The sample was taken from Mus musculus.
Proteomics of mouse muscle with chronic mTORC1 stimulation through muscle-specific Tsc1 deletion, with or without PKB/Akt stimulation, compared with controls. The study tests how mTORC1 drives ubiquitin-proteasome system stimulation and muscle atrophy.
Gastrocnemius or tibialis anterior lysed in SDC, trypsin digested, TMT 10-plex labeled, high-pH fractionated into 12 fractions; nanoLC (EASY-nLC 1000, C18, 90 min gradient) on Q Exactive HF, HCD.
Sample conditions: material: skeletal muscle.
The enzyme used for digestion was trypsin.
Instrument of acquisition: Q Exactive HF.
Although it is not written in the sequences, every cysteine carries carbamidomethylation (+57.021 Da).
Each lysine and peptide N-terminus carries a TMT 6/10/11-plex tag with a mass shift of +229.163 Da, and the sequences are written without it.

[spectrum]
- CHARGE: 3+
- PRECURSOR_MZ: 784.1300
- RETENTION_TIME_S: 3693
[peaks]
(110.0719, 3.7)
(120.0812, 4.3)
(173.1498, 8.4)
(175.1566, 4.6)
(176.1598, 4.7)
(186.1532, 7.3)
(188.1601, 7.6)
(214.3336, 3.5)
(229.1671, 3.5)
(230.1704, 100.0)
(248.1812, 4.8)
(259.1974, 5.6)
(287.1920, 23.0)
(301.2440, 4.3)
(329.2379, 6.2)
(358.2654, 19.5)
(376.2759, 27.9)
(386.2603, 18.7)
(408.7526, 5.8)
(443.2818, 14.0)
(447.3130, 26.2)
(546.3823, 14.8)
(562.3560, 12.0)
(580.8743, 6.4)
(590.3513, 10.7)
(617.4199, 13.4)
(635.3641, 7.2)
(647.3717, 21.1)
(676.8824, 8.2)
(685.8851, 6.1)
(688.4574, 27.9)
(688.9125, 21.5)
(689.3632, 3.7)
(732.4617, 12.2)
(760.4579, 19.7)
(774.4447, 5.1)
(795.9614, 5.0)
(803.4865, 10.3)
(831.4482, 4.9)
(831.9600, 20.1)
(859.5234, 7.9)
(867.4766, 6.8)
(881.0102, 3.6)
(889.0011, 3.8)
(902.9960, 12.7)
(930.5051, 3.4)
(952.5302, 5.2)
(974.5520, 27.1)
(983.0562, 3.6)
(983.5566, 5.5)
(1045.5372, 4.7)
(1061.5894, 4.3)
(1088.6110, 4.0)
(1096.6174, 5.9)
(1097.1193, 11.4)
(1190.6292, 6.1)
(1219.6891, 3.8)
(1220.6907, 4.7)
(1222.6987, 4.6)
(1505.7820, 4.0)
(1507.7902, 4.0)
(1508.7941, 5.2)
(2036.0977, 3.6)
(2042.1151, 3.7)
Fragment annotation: 376.28: y1 +K, 447.31: y2 +A, 546.38: y3 +V, 617.42: y4 +A, 688.46: y5 +A, 803.49: y6 +D, 580.87: y7^2 +K, 688.91: y9^2 +SE, 795.96: y11^2 +VD, 881.01: y13^2 +GL, 983.06: y15^2 +GF, 287.19: b1 +G, 386.26: b2 +V, 443.28: b3 +G, 590.35: b4 +F, 647.37: b5 +G, 760.46: b6 +L, 859.52: b7 +V, 974.55: b8 +D, 1061.59: b9 +S, 1190.63: b10 +E, 774.44: b11^2 +K, 831.96: b12^2 +D, 867.48: b13^2 +A, 903.00: b14^2 +A, 952.53: b15^2 +V, 259.20: a1, 358.27: a2, 562.36: a4, 732.46: a6, 689.36: internal DSEK, 120.08: immonium F, 230.17: cleaved tag, 983.56: y15^2 13C
ID: GVGFGLVDSEKDAAVAK
Confidence: secure, 99%
Other candidates: none
Chemical formula: C97[13C]12H179N22[15N]3O31 | Calculated mass: 2349.3512 Da | Bonds covered: 16 of 16 | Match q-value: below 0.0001 | Source protein: Calsequestrin-1 (Casq1, O09165) | Protein positions: 103-119 | Stretches of unproven order: none